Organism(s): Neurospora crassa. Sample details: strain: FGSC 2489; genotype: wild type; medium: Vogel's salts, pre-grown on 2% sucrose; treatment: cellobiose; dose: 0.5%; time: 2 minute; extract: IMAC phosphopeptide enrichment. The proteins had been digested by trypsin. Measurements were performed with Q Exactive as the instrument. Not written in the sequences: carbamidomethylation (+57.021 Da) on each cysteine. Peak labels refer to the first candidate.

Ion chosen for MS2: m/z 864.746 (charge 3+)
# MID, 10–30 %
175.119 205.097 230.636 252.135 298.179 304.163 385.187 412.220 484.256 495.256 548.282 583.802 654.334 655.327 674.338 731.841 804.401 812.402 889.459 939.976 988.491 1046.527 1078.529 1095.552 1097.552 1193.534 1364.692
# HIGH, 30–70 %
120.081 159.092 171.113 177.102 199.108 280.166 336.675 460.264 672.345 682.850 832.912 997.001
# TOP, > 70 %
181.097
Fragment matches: 120.081 (imm F), 159.092 (imm W), 171.113 (int LG), 175.119 (y1), 177.102 (a2), 181.097 (int PT-H2O), 199.108 (int PT), 205.097 (b2), 230.636 (y3^2+), 280.166 (int PTV-H2O), 298.179 (int PTV), 304.163 (y2), 336.675 (y5^2+), 385.187 (b4-H2O), 412.220 (int PTVN), 460.264 (y3), 484.256 (b5-H2O), 548.282 (y10-H3PO4^2+), 583.802 (y11-H3PO4^2+), 654.334 (y5-H2O), 672.345 (y5), 682.850 (y13-H3PO4^2+), 731.841 (y13^2+), 804.401 (y15-H3PO4^2+), 812.402 (y7-H3PO4), 832.912 (y16-H3PO4^2+), 889.459 (y17-H3PO4^2+), 939.976 (y18-H3PO4^2+), 997.001 (y19-H3PO4^2+), 1046.527 (y20-H3PO4^2+), 1095.552 (y10-H3PO4), 1193.534 (y10), 1364.692 (y13-H3PO4)
Proposed sequence: GFPTVNTLGGWPTAPSVGT(ph)PDRER (90%); alternatively GFPTVNTLGGWPTAPS(ph)VGTPDRER (10%)
Chemical formula: C111H171N32O38P
Monoisotopic mass: 2591.2170 Da
Protein match: GYF domain-containing protein (NCU09657, Q7S266)
Organism: Neurospora crassa
Order not shown by the fragments: G1-F2, P3-W11, P12-A14, P15-T19, P20-D21